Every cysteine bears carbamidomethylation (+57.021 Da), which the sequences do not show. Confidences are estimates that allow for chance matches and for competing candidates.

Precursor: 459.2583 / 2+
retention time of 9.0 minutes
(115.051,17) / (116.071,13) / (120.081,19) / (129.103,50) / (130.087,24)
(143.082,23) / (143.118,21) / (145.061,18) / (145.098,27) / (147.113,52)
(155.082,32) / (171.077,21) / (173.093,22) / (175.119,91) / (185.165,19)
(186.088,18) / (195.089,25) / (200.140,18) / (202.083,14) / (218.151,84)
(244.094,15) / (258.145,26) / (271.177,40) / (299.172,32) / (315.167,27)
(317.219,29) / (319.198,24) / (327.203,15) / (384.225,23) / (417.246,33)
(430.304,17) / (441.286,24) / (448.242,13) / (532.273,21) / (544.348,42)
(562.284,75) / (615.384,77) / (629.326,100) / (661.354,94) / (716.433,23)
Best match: GGSTANLVAK (confidence 99%)
Modified residues: none; Calculated monoisotopic mass: 916.4978 Da; Share of listed intensity explained: 36%; Backbone bonds with an ion: 8 of 9; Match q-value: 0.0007; Species: Arabidopsis thaliana; Measured neutral mass: 916.502 Da; Order not fixed by the main ion series: none
Assigned peaks:
(115.051,17) b2 / (116.071,13) n/a / (120.081,19) n/a / (129.103,50) y1-H2O / (130.087,24) y1-NH3
(143.082,23) n/a / (143.118,21) n/a / (145.061,18) n/a / (145.098,27) n/a / (147.113,52) y1
(155.082,32) n/a / (171.077,21) n/a / (173.093,22) n/a / (175.119,91) n/a / (185.165,19) n/a
(186.088,18) n/a / (195.089,25) n/a / (200.140,18) y2-H2O / (202.083,14) b3 / (218.151,84) y2
(244.094,15) n/a / (258.145,26) n/a / (271.177,40) n/a / (299.172,32) internal ANL / (315.167,27) n/a
(317.219,29) y3 / (319.198,24) n/a / (327.203,15) internal NLV / (384.225,23) n/a / (417.246,33) n/a
(430.304,17) y4 / (441.286,24) n/a / (448.242,13) n/a / (532.273,21) n/a / (544.348,42) y5
(562.284,75) n/a / (615.384,77) y6 / (629.326,100) n/a / (661.354,94) n/a / (716.433,23) y7

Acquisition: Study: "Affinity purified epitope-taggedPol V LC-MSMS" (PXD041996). Material from Arabidopsis thaliana was analysed. Protein cleavage by trypsin. Fragment spectra were generated by HCD and measured on Q Exactive.